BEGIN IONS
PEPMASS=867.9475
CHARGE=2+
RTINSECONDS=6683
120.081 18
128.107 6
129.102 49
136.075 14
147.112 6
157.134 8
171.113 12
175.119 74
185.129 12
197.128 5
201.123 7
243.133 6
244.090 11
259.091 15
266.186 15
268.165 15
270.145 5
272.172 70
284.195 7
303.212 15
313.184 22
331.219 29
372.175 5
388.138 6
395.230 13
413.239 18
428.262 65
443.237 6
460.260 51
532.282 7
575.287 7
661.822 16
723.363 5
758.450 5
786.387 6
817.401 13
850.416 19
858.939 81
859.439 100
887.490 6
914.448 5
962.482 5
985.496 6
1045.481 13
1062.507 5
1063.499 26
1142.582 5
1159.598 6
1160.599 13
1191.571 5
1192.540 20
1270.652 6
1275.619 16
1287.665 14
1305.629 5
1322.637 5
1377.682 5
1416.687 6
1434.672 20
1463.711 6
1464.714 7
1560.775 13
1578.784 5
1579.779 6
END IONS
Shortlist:
1. [+42.0106]-LKEIFMQVEDERR 0.85
PTMs: acetylation on the N-terminus
Elemental formula: C75H123N21O24S
Precursor mass error: +2.0 ppm
Intensity explained: 53%
Source protein: Myosin-10 (Myh10, Q61879)
Protein's organism: Mus musculus
Peak annotations: 120.081 imm F | 128.107 a1 | 175.119 y1 | 243.133 int(EI) | 266.186 b2-H2O | 284.195 b2 | 331.219 y2 | 395.230 b3-H2O | 413.239 b3 | 443.237 y3-NH3 | 460.260 y3 | 575.287 y4 | 661.822 y10++ | 858.939 p-H2O++ | 859.439 p-NH3++ | 1045.481 y8-NH3 | 1062.507 y8 | 1142.582 b9-H2O | 1160.599 b9 | 1191.571 y9-H2O | 1192.540 y9-NH3 | 1275.619 b10 | 1305.629 y10-NH3 | 1322.637 y10 | 1434.672 y11-NH3 | 1560.775 b12 | 1579.779 y12

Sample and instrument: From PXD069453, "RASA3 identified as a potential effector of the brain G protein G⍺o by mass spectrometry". The sample material stems from Mus musculus. The sample: material: whole brain lysate immunoprecipitate; treatment: anti-Gαo IP, GDP; dose: 100 µM nucleotide; extract: gel plug in-gel tryptic digest. Protease: trypsin. Acquisition was done on Q Exactive Plus.